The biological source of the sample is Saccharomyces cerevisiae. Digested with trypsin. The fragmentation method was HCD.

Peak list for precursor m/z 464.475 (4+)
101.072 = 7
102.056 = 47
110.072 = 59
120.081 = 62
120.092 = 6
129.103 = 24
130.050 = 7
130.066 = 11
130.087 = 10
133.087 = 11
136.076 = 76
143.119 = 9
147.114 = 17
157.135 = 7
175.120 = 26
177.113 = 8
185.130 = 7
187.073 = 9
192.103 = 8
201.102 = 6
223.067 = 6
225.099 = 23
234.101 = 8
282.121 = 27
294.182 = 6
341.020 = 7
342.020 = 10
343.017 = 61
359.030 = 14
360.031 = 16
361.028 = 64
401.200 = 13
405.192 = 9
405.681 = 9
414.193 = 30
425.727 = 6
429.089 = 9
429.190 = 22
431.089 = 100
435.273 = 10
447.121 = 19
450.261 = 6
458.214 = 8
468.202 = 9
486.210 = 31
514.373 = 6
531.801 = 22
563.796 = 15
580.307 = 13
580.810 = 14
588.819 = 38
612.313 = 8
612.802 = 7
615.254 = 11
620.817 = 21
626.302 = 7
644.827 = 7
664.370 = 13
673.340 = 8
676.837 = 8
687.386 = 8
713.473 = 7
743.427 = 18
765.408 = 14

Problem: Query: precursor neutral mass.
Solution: The calculation (m/z − 1.00728) × 4 returns 1853.871 Da.

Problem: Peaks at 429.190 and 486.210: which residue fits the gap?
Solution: With a residue mass of 57.021, glycine (G) matches the gap of 57.020.

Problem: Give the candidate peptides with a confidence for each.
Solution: HSGFGENYRPQM(+15.99)FIR
Chance of being right: 99%

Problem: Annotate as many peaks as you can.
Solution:
y1: 175.120
y3: 435.273
y8^2+: 563.796
y9^2+: 620.817
b2: 225.099
b3: 282.121
b4: 429.190
b5: 486.210
b6: 615.254
y6-CH4SO: 743.427
y8-CH4SO^2+: 531.801
y9-CH4SO^2+: 588.819
b5-H2O: 468.202
a5: 458.214
Q immonium: 101.072
E immonium: 102.056
H immonium: 110.072
F immonium: 120.081
Y immonium: 136.076

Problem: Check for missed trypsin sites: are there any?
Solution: Zero.

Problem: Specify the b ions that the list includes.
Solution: b2, b3, b4, b5 and b6.

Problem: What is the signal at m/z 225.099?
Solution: The identity of the m/z 225.099 peak is b2: the first 2 residues (HS), charge 1+.